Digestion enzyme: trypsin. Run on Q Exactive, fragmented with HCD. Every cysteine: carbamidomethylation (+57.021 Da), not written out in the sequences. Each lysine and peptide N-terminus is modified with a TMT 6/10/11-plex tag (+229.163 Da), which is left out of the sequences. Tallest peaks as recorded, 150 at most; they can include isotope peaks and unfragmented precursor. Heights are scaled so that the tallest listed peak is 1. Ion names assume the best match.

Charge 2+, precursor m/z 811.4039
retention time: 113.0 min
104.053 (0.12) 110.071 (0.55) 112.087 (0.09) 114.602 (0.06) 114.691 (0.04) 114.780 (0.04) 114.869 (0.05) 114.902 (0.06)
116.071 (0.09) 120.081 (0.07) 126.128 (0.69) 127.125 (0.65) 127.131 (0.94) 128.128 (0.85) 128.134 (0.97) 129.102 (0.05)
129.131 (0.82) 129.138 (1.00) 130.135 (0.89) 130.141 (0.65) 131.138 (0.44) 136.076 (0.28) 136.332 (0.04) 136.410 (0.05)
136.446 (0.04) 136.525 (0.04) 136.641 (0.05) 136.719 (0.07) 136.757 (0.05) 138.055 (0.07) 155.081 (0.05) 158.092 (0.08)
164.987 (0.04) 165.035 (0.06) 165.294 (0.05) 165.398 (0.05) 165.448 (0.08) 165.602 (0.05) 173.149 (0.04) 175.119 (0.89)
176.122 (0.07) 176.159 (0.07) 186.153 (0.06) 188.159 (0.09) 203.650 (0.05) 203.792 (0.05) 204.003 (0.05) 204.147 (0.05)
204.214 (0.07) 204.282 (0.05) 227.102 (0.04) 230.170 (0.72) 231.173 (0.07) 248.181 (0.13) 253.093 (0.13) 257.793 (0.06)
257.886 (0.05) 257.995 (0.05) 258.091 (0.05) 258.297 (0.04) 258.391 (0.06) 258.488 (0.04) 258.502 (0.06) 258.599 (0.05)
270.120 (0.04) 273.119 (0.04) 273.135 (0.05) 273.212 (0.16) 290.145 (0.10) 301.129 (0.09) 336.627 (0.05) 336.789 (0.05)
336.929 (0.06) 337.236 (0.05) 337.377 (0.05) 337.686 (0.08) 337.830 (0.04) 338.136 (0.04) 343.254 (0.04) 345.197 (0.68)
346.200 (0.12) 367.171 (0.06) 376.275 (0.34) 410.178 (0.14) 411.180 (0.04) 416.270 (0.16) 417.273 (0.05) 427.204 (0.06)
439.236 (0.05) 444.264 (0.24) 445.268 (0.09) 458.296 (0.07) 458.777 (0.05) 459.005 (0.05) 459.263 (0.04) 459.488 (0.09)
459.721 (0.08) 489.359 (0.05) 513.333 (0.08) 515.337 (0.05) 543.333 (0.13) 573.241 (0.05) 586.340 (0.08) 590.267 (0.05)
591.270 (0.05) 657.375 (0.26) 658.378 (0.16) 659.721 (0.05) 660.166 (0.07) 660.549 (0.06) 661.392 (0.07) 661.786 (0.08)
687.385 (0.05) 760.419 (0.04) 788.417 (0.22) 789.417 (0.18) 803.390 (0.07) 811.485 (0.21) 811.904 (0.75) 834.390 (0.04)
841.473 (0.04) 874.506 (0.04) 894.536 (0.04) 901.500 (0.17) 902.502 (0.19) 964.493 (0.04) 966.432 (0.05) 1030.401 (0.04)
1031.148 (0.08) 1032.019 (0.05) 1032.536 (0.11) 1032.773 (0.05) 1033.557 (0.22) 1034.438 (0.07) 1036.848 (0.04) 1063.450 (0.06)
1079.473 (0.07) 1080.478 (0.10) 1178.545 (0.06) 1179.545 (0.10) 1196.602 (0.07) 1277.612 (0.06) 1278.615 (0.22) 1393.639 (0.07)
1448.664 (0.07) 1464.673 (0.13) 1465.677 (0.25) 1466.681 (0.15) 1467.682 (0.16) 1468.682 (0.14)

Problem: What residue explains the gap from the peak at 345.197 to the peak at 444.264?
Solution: The gap comes to 99.067. The residue that fits is valine (V), residue mass 99.068.

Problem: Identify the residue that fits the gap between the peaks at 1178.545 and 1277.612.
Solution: The residue matching the gap of 99.067 is valine (V), residue mass 99.068.

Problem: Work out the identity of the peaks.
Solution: 104.05 imm M, 110.07 imm H, 112.09 imm R-NH3, 126.13 reporter ion, 127.13 reporter ion, 127.13 reporter ion, 128.13 reporter ion, 128.13 reporter ion, 129.13 reporter ion, 129.14 reporter ion, 130.14 reporter ion, 130.14 reporter ion, 131.14 reporter ion, 136.08 imm Y, 158.09 y1-NH3, 175.12 y1, 176.12 y1 isotope, 230.17 cleaved tag, 231.17 cleaved tag isotope, 273.12 y2-NH3, 290.15 y2, 345.20 b1, 346.20 b1 isotope, 410.18 y3-NH3, 411.18 y3-NH3 isotope, 416.27 a2, 417.27 a2 isotope, 427.20 y3, 444.26 b2, 445.27 b2 isotope, 515.34 a3, 543.33 b3, 573.24 y4-NH3, 590.27 y4, 657.38 b4, 658.38 b4 isotope, 760.42 a5, 788.42 b5, 789.42 b5 isotope, 834.39 y6, 901.50 b6, 902.50 b6 isotope, 1032.54 b7, 1079.47 y8, 1178.55 y9, 1277.61 y10

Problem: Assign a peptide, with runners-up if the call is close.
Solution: DVVNMLMYHDR
Est. probability: 0.99

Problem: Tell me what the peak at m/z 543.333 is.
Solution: For m/z 543.333, the assignment is b3: the first 3 residues (DVV), charge 1+.

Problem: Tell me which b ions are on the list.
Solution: b1, b2, b3, b4, b5, b6 and b7.

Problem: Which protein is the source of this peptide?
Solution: Glycogen phosphorylase, brain form (Pygb, Q8CI94), residues 761 to 771.